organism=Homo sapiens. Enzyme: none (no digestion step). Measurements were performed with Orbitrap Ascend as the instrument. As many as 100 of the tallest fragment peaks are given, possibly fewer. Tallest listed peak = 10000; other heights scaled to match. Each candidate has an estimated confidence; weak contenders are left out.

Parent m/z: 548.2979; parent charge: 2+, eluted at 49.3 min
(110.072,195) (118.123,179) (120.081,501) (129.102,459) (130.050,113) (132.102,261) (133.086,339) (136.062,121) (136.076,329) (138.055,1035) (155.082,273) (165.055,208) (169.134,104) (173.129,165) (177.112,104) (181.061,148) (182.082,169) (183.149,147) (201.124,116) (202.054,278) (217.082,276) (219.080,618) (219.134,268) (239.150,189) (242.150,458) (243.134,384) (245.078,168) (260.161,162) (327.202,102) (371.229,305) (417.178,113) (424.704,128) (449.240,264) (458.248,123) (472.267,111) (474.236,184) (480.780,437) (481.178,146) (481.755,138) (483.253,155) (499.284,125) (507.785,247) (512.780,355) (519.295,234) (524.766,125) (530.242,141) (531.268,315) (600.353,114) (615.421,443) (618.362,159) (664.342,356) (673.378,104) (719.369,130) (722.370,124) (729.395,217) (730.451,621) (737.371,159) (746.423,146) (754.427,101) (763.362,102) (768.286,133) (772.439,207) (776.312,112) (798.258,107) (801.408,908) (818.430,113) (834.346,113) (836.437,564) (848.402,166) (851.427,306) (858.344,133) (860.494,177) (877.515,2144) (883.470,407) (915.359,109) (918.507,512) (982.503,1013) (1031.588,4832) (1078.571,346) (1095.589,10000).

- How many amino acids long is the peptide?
  Residues: 9.

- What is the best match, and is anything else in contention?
  AM[+15.9949]FDKKVQL
Reliability: 0.99
Lower-ranked matches: none close

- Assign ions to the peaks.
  {"132.102": "y1", "260.161": "y2", "615.421": "y5", "730.451": "y6", "877.515": "y7", "512.780": "y8^2", "219.080": "b2", "481.178": "b4", "737.371": "b6", "836.437": "b7", "242.150": "y2-H2O", "243.134": "y2-NH3", "860.494": "y7-NH3", "480.780": "y8-CH4SO^2", "155.082": "b2-CH4SO", "417.178": "b4-CH4SO", "772.439": "b7-CH4SO", "818.430": "b7-H2O", "474.236": "b8-NH3^2", "1095.589": "prec", "120.081": "imm(F)"}

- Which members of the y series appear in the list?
  y1, y2, y5, y6, y7 and y8.

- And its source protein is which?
  Synemin (SYNM, O15061), residues 1524 to 1532.

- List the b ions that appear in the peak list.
  b2, b4, b6 and b7.